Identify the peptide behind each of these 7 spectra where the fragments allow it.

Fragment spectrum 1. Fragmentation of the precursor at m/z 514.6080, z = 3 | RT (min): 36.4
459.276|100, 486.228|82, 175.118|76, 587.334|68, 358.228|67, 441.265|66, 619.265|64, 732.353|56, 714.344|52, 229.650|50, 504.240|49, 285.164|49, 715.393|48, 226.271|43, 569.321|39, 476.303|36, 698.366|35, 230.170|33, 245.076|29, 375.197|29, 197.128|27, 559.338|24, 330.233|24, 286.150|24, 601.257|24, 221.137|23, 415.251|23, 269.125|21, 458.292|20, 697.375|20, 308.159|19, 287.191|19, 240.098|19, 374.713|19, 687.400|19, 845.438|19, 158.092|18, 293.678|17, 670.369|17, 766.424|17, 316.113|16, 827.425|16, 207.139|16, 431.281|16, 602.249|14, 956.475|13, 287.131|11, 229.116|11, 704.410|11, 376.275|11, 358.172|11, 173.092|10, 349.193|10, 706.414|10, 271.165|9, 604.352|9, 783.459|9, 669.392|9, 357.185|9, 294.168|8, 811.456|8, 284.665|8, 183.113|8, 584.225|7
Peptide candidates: no peptide assigned

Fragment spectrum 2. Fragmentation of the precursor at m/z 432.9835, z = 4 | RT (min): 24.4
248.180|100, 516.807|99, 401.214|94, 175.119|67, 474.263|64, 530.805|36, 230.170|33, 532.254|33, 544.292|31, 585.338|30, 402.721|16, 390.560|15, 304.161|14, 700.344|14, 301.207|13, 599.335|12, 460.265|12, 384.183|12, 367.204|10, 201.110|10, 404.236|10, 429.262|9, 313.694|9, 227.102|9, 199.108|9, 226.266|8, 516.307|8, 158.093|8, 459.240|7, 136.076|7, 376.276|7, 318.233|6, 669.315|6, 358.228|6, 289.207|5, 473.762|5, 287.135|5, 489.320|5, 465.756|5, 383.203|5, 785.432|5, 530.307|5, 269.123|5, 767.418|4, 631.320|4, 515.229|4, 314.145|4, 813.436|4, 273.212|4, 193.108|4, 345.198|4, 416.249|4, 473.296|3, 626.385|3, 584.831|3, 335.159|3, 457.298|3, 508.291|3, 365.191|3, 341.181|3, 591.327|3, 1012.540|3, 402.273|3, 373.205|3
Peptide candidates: none found

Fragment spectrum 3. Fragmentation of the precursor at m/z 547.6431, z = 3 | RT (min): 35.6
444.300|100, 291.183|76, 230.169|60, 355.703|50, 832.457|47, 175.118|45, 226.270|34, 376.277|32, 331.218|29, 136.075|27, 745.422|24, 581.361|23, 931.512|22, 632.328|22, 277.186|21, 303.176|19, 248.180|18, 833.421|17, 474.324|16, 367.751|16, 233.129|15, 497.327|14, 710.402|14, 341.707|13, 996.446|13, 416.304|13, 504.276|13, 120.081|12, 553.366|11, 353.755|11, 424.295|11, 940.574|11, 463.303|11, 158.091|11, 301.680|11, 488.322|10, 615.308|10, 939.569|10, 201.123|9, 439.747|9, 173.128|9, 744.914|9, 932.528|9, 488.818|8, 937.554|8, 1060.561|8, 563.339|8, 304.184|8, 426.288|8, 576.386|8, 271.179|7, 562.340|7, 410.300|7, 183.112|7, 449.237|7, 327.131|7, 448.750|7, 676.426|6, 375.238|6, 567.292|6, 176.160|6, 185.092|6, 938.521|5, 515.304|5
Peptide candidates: unassigned

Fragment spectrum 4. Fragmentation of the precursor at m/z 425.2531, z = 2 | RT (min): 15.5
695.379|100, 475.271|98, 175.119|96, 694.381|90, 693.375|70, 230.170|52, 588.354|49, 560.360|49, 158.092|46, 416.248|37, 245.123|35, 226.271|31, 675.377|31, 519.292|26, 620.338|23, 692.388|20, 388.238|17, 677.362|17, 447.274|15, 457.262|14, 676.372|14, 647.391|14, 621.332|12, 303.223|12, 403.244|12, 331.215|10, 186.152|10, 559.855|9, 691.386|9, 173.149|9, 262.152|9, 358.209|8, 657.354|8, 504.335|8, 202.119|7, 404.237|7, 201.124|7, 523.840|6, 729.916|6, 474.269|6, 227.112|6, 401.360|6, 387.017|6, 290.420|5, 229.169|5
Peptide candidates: no reliable match

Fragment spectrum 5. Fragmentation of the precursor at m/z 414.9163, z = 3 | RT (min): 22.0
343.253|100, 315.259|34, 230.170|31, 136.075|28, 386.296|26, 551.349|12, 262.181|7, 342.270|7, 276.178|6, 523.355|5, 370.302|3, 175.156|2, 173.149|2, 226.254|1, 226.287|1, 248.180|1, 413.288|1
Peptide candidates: no peptide assigned

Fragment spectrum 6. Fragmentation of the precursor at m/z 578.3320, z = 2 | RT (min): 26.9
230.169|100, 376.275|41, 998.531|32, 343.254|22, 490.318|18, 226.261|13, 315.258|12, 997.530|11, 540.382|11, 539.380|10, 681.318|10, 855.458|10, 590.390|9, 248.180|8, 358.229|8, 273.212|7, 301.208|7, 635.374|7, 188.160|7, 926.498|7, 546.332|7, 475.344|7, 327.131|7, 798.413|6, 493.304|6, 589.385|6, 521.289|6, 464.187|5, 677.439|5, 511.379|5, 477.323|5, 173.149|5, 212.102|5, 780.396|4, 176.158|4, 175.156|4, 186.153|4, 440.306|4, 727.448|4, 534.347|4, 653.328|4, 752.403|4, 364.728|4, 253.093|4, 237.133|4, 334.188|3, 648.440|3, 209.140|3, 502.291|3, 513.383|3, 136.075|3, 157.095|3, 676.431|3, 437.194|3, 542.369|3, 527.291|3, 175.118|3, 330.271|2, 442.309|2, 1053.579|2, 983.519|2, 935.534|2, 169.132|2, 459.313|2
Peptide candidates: no reliable match

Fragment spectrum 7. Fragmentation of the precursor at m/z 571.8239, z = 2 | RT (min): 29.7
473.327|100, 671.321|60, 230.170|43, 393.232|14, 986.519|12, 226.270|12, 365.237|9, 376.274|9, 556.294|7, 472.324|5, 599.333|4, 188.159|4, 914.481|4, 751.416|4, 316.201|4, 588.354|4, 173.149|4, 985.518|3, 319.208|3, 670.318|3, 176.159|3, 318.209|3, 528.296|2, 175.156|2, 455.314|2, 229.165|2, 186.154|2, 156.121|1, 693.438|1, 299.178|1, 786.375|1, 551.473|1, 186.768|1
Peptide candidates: no confident match

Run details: The sample originates from Homo sapiens. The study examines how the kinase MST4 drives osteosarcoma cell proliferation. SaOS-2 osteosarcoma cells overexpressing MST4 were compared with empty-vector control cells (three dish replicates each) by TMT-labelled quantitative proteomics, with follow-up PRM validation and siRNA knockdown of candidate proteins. Recorded for this sample: strain: SaOS-2; material: osteosarcoma cells; tmt mix: MST4 overexpression and empty vector control, three replicates each. Enzyme used for proteolysis: trypsin. Fragmentation by HCD; spectra measured on Orbitrap Fusion.